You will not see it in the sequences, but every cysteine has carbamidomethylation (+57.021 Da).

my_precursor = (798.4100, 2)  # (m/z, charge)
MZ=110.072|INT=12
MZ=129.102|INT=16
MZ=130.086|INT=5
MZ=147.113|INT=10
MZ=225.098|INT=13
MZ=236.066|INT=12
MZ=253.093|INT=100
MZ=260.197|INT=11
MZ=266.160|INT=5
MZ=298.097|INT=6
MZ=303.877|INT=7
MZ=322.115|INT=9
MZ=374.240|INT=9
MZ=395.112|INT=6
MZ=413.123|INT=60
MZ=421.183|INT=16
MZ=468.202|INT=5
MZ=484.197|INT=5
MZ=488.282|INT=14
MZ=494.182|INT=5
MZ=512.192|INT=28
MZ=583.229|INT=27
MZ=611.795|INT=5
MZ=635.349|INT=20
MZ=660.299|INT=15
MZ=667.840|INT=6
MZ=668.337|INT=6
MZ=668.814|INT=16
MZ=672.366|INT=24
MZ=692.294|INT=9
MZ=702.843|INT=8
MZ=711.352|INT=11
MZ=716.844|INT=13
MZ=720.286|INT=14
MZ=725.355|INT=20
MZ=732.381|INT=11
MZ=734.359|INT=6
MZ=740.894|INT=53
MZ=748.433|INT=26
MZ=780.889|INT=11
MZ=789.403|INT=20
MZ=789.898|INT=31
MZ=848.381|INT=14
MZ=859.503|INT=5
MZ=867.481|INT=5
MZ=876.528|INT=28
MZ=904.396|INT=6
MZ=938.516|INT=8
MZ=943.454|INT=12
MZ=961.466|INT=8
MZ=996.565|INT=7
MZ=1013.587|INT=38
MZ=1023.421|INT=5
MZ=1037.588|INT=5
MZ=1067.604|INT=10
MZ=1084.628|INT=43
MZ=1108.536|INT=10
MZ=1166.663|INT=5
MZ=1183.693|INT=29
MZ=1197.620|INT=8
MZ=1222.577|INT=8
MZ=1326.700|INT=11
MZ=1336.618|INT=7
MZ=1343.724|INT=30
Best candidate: DHCVAHKLFNNLK [0.99]
Chemical formula: C70H110N22O19S | Calculated mass: 1594.8038 Da | Intensity explained: 87% | Bonds covered: 12 of 12
Peak annotations: immonium H at 110.072, y1-H2O+ at 129.102, y1-NH3+ at 130.086, y1+ at 147.113, a2+ at 225.098, b2+ at 253.093, y2+ at 260.197, internal HK at 266.160, internal HC at 298.097, y3+ at 374.240, b3-H2O+ at 395.112, b3+ at 413.123, internal HCVA at 468.202, a4+ at 484.197, y4+ at 488.282, b4-H2O+ at 494.182, b4+ at 512.192, b5+ at 583.229, b10++ at 611.795, y5+ at 635.349, b11-NH3++ at 660.299, b11++ at 668.814, y11++ at 672.366, a6+ at 692.294, b12-NH3++ at 716.844, b6+ at 720.286, b12++ at 725.355, y12-NH3++ at 732.381, y12++ at 740.894, y6+ at 748.433, prec-H2O++ at 789.403, prec-NH3++ at 789.898, b7+ at 848.381, y7-NH3+ at 859.503, y7+ at 876.528, b8-H2O+ at 943.454, b8+ at 961.466, y8-NH3+ at 996.565, y8+ at 1013.587, y9-NH3+ at 1067.604, y9+ at 1084.628, b9+ at 1108.536, y10-NH3+ at 1166.663, y10+ at 1183.693, b10+ at 1222.577, y11-NH3+ at 1326.700, b11+ at 1336.618, y11+ at 1343.724

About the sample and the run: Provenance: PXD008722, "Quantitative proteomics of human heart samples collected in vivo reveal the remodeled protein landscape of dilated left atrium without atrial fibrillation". This sample is of Homo sapiens origin. Sample conditions: material: right atrium biopsy; clinical group: mitral valve regurgitation; fraction: 6. Protease used: trypsin. Data were collected with HCD fragmentation on Q Exactive.